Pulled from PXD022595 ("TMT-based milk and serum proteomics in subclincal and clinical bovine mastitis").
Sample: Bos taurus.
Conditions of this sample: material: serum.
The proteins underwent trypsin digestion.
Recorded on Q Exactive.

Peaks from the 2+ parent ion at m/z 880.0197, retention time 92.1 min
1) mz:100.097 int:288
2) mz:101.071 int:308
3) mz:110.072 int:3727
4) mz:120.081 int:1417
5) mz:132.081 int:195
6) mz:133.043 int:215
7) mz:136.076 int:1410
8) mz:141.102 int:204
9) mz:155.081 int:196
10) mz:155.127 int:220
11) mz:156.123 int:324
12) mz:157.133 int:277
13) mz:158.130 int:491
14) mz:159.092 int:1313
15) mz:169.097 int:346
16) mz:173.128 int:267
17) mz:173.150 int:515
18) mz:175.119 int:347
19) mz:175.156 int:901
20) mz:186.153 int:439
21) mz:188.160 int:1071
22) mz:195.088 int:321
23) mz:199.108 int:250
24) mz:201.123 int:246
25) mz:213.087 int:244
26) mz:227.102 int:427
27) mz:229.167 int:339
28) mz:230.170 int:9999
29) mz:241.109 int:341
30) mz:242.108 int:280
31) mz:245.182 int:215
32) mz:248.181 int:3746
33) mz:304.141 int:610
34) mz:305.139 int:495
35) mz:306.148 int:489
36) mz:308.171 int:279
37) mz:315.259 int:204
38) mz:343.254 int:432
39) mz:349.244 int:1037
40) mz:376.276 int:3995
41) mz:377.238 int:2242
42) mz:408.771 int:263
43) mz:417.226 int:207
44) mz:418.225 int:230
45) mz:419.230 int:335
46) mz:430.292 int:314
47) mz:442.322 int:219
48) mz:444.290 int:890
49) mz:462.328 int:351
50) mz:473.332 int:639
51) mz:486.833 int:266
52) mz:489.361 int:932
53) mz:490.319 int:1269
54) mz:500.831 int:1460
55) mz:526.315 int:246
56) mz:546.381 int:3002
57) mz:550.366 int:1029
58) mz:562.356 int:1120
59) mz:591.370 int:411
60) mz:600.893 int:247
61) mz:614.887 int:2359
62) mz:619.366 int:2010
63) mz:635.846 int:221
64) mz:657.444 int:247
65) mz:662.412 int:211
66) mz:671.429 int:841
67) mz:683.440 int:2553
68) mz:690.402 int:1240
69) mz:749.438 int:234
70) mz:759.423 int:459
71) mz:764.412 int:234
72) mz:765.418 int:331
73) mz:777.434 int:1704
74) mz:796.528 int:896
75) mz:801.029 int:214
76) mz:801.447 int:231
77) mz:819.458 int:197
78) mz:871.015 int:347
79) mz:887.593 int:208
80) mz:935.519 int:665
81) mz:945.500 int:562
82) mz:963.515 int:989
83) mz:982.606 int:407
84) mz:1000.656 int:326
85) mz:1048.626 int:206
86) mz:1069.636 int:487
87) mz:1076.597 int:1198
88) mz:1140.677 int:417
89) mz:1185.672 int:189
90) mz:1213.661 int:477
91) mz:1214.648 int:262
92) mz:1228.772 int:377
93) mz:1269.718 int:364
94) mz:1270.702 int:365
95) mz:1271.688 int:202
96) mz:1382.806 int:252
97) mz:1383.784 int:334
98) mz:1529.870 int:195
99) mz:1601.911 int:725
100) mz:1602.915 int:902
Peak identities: immonium H = 110.07; immonium F = 120.08; immonium W = 159.09; internal HG = 195.09; tag ion = 230.17; internal LHG = 308.17; a1 = 349.24; y1 = 376.28; b1 = 377.24; a2 = 462.33; y2 = 489.36; b2 = 490.32; y7-H2O(2+) = 526.32; y3 = 546.38; a3 = 591.37; b3 = 619.37; b9(2+) = 635.85; a4 = 662.41; y4 = 683.44; b4 = 690.40; a5 = 749.44; b5-H2O = 759.42; b5 = 777.43; y5 = 796.53; p-H2O(2+) = 871.02; a6 = 935.52; b6-H2O = 945.50; b6 = 963.52; y6 = 982.61; y7 = 1069.64; b7 = 1076.60; y8 = 1140.68; b8 = 1213.66; y9 = 1269.72; y10 = 1382.81
Peptide: [TMT6plex]-FLEASWLHGLK[TMT6plex]
Probability: 0.99
Also possible: none
Theoretical neutral mass: 1758.0234 Da; Explained intensity: 59%; Cleavages seen: 10 of 10; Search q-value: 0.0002; Protein: Leucine rich alpha-2-glycoprotein 1 (LRG1, A0AAA9TBW3); Position in protein: 166-176; Taxon: Bos taurus; Observed mass: 1758.025 Da